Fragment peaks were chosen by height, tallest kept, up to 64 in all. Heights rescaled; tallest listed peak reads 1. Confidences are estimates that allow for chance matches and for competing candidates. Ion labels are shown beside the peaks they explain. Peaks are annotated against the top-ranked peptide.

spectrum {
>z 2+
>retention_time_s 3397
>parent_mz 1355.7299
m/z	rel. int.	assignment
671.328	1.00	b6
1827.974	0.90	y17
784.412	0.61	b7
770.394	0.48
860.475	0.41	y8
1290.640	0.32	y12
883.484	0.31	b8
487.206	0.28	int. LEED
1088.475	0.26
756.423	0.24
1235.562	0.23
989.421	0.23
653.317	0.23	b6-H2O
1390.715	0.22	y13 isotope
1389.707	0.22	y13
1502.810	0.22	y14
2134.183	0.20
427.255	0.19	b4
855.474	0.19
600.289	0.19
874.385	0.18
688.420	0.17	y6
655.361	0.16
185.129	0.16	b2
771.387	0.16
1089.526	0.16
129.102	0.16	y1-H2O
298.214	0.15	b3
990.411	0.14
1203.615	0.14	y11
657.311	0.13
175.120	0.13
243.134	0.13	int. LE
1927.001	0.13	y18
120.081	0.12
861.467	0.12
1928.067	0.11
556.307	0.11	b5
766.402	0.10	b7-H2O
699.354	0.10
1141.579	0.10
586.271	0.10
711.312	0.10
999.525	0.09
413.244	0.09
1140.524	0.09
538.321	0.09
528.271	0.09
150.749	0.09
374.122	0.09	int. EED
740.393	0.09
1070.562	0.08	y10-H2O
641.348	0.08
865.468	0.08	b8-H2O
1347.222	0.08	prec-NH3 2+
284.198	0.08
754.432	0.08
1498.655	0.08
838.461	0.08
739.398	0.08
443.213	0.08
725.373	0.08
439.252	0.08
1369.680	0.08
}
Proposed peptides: {"ALLEEDIVPDIIVSDLDGDIDSILK": "99%"}
Formula: C120H200N26O44
Error: +8.9 ppm
Intensity explained: 55%
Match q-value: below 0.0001
Species: Methanococcus maripaludis
Neutral mass: 2709.445 Da
Order not fixed by the main ion series: A1-L2, P9-I11, D15-D17, G18-D19, I20-K25

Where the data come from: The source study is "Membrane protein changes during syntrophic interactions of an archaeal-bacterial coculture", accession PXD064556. The study's record names Nitratidesulfovibrio vulgaris str. Hildenborough and Methanococcus maripaludis S2. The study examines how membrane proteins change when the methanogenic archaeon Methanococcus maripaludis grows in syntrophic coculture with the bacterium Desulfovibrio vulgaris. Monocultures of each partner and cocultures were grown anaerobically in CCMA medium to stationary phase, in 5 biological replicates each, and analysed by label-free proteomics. The proteins underwent trypsin digestion. Instrument = Orbitrap Exploris 480; fragmentation = HCD.